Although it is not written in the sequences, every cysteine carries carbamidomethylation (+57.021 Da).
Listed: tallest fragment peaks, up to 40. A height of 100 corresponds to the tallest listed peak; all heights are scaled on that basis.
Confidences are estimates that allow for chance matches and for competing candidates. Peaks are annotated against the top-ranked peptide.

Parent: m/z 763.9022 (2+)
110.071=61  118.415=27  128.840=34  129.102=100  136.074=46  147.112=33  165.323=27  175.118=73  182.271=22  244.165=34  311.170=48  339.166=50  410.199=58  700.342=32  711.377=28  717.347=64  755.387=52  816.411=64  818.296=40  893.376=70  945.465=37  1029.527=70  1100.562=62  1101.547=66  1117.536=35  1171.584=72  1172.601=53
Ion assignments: y(1) +R (175.118); y(6) (717.347); y(7) +V (816.411); y(9) +NV (1029.527); y(10) +A (1100.562); y(11) +A (1171.584); b(8) (711.377); b(4)-NH3 (339.166); b(5)-NH3 (410.199); p-NH3 2+ (755.387)
Putative IDs:
- QAGVAANVVAEINDR (0.90)
Modifications: none; Elemental formula: C63H107N21O23; Precursor mass error: +3.3 ppm; Intensity explained: 44%; Bond coverage: 6 of 14; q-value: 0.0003; Protein: Pyruvate dehydrogenase (E1 subunit beta) (BATR1942_05065, A0ABN3ZBK5); Residues: 266-280; Taxon: Bacillus atrophaeus; Neutral mass: 1525.790 Da; Residues the ladder does not order: Q1-V4, N7-V8, A10-D14

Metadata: The sample analysed here came from Bacillus atrophaeus ATCC 9372. Peptides were generated by digestion with trypsin. Instrument for these spectra: Q Exactive HF.